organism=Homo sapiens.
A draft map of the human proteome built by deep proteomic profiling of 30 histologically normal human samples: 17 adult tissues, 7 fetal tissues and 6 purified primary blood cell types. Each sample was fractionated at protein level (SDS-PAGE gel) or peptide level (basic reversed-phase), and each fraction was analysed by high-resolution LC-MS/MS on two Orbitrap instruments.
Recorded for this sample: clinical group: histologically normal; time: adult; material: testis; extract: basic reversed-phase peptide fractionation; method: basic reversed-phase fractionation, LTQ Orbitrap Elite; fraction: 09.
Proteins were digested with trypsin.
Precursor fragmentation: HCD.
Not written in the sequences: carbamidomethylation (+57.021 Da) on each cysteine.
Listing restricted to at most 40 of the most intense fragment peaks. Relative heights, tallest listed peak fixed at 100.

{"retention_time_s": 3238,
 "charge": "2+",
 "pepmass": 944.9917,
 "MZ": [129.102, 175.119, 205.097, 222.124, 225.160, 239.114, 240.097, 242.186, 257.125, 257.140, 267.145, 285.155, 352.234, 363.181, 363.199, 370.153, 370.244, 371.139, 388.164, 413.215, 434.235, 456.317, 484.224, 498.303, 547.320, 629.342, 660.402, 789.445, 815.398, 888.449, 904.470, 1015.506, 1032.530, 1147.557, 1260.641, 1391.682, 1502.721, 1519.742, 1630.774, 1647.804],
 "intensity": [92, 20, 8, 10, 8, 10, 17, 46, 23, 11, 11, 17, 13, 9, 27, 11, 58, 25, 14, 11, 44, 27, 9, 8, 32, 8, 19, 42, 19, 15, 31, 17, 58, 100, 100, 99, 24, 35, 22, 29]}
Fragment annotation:
175.119 → y1+ +R
363.199 → y3+ +ST
434.235 → y4+ +A
547.320 → y5+ +L
660.402 → y6+ +L
789.445 → y7+ +E
904.470 → y8+ +D
1032.530 → y9+ +Q
1147.557 → y10+ +D
1260.641 → y11+ +L
1391.682 → y12+ +M
1519.742 → y13+ +Q
1647.804 → y14+ +Q
888.449 → y15++ +K
242.186 → b2+ +LK
370.244 → b3+ +Q
498.303 → b4+ +Q
629.342 → b5+ +M
1015.506 → y9-NH3+
1502.721 → y13-NH3+
1630.774 → y14-NH3+
815.398 → y14-H2O++
225.160 → b2-NH3+
352.234 → b3-H2O+
257.125 → QQ internal
388.164 → QQM internal
First choice: LKQQMLDQDELLASTR (99%)
Mods: none
Molecular formula: C79H137N23O28S
Precursor error: -1.9 ppm
Bond coverage: 14 of 15
Species: Homo sapiens
Measured neutral mass: 1887.969 Da
Order not shown by the fragments: S14-T15